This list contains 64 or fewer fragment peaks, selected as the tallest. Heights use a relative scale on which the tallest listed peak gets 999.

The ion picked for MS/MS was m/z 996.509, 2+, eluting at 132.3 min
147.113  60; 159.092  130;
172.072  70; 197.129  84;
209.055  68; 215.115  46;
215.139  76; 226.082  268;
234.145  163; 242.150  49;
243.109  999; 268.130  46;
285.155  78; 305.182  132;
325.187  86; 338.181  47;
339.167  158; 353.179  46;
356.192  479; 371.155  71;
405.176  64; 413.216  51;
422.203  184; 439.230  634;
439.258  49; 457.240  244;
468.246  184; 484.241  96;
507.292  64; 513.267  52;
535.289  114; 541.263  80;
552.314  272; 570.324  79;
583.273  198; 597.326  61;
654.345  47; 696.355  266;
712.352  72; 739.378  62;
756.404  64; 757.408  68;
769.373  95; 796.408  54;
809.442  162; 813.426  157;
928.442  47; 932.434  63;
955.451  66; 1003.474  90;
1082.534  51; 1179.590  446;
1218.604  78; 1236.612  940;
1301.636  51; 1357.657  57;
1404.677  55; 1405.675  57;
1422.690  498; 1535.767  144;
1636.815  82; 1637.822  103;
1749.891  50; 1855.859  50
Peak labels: 147.113 -> y1 | 234.145 -> y2 | 305.182 -> y3 | 468.246 -> y4 | 583.273 -> y5 | 696.355 -> y6 | 809.442 -> y7 | 1082.534 -> y10 | 1179.590 -> y11 | 1236.612 -> y12 | 1422.690 -> y13 | 1535.767 -> y14 | 1636.815 -> y15 | 1749.891 -> y16 | 243.109 -> b2 | 356.192 -> b3 | 457.240 -> b4 | 570.324 -> b5 | 756.404 -> b6 | 813.426 -> b7 | 1218.604 -> y12-H2O | 1404.677 -> y13-H2O | 1405.675 -> y13-NH3 | 226.082 -> b2-NH3 | 338.181 -> b3-H2O | 339.167 -> b3-NH3 | 439.230 -> b4-H2O | 552.314 -> b5-H2O | 739.378 -> b6-NH3 | 215.115 -> a2 | 197.129 -> LT-H2O internal | 215.139 -> LT internal | 242.150 -> QL internal | 371.155 -> PSGE internal | 484.241 -> PSGEI internal | 597.326 -> PSGEIL internal | 159.092 -> W immonium | 1637.822 -> y15 iso1
Hits:
1) NQLTLWGPSGEILDYASK (confidence 99%)
Elemental formula: C90H138N22O29 | Explained intensity: 81% | Cleavages seen: 14 of 17 | Neutral mass: 1991.003 Da | Order not fixed by the main ion series: N1-Q2, S9-E11

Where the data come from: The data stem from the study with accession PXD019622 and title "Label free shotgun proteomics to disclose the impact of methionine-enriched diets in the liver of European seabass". The sample was taken from Dicentrarchus labrax. Sample details: material: liver; time: 85 days of feeding. enzyme=trypsin. MS/MS acquired on Q Exactive.